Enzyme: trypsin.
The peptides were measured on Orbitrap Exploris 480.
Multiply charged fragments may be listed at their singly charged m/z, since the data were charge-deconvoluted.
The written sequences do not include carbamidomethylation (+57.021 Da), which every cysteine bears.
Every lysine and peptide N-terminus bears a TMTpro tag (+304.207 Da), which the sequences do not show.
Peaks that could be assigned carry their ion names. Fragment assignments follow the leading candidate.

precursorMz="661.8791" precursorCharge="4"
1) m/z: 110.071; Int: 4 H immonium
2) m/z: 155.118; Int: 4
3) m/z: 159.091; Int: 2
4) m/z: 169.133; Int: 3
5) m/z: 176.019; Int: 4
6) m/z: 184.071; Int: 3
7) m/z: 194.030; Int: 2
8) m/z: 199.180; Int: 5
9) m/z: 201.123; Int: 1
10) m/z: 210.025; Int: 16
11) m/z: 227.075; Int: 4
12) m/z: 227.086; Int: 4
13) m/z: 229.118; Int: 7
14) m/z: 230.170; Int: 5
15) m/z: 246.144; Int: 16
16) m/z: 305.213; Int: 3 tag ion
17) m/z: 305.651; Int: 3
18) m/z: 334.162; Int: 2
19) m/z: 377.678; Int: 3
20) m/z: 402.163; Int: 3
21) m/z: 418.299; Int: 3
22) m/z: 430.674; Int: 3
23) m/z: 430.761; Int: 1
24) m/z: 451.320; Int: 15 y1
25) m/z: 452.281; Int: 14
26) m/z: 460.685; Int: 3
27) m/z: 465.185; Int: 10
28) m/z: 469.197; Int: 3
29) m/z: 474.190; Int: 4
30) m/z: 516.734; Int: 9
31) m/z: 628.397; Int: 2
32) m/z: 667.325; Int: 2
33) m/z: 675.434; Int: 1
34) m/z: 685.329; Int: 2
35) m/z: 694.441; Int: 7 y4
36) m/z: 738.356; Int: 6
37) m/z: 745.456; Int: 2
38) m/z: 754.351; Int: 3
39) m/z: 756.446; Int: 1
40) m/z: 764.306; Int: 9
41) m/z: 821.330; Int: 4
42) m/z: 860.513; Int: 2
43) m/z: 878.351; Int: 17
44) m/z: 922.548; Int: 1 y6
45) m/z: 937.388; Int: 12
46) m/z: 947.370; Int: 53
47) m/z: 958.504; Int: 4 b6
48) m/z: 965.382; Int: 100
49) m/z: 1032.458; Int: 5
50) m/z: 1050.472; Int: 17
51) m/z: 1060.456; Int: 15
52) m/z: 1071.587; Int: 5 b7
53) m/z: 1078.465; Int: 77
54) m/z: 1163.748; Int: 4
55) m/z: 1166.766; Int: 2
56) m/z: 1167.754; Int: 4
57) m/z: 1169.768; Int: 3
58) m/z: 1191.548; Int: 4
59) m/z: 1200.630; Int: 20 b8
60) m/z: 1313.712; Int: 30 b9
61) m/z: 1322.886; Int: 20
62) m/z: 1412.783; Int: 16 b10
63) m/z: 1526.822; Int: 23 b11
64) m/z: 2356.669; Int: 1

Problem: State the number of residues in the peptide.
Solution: Its length is 19 residues.

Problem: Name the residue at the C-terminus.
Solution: Residue: lysine (K).

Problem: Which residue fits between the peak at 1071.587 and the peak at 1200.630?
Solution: The match is glutamate (E): gap 129.043, residue mass 129.043.

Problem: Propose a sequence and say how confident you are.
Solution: {"AFNPSHLEIVNPVVEGSVK": "98%"}

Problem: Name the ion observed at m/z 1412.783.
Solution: Ion: b10. m/z: 1412.783. Corresponds to the first 10 residues (AFNPSHLEIV), charge 1+.

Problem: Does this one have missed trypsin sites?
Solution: Count: 0.